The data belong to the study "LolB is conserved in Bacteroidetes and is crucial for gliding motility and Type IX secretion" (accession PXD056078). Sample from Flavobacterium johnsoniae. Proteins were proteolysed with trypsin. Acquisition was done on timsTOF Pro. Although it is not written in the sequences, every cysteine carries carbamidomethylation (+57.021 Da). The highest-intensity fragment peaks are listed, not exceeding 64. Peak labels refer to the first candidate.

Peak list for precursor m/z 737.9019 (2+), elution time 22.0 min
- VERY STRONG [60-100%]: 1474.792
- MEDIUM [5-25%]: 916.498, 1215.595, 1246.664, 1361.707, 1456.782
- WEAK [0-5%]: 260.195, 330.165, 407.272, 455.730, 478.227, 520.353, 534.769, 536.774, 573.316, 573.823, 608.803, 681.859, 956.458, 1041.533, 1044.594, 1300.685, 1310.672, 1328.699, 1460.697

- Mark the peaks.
  * 260.195 = y2
* 330.165 = b3
* 407.272 = y3
* 478.227 = b9^2
* 520.353 = y4
* 534.769 = b10^2
* 573.316 = y10^2
* 916.498 = y8
* 1044.594 = y9
* 1215.595 = b11
* 1246.664 = y11
* 1300.685 = a12
* 1310.672 = b12-H2O
* 1328.699 = b12
* 1361.707 = y12
* 1474.792 = precursor

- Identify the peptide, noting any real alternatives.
  * IDTTKGDSHIFIK | 99%